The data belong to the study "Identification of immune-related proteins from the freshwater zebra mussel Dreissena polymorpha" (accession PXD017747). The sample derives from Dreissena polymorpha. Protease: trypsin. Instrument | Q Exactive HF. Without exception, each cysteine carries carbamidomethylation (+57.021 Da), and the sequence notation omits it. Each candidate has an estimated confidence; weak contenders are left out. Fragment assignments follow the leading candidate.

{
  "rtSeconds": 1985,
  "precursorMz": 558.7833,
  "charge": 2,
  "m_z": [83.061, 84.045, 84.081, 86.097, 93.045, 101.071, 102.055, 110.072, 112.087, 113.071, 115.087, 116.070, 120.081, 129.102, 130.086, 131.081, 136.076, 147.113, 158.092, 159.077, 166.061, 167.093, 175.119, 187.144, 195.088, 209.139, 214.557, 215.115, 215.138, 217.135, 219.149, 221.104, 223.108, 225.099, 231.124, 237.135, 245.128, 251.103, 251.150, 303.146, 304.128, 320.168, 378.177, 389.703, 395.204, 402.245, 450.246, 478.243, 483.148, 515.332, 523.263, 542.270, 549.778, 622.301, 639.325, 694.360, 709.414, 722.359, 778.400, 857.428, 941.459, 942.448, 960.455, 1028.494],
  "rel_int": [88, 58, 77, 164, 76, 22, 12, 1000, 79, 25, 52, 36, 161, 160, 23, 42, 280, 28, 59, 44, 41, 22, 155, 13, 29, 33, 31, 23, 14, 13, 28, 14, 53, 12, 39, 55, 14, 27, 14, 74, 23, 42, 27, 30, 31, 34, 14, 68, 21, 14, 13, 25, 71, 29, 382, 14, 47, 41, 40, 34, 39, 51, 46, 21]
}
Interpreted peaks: 175.119: y1 | 395.204: y3 | 542.270: y4 | 639.325: y5 | 320.168: y5++ | 523.263: y8++ | 159.077: b2 | 478.243: b4 | 722.359: b6 | 942.448: b8 | 158.092: y1-NH3 | 215.115: y2-NH3 | 378.177: y3-NH3 | 622.301: y5-NH3 | 778.400: y6-NH3 | 389.703: y6-NH3++ | 941.459: y7-NH3 | 1028.494: y8-NH3 | 304.128: b3-H2O | 131.081: a2 | 450.246: a4 | 549.778: precursor-H2O++ | 112.087: R-NH3 immonium | 120.081: F immonium | 136.076: Y immonium
Potential peptides:
1. ASYRPFYGR [firm]
Modifications: none; Molecular formula: C52H73N15O13; Error: +0.7 ppm; Intensity explained: 41%; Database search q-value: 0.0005; Protein match: Sushi domain-containing protein (DPMN_149980, A0A9D4FIF1); Residues: 31-39; Precursor neutral mass: 1115.552 Da; Stretches of unproven order: Y3-R4, Y7-G8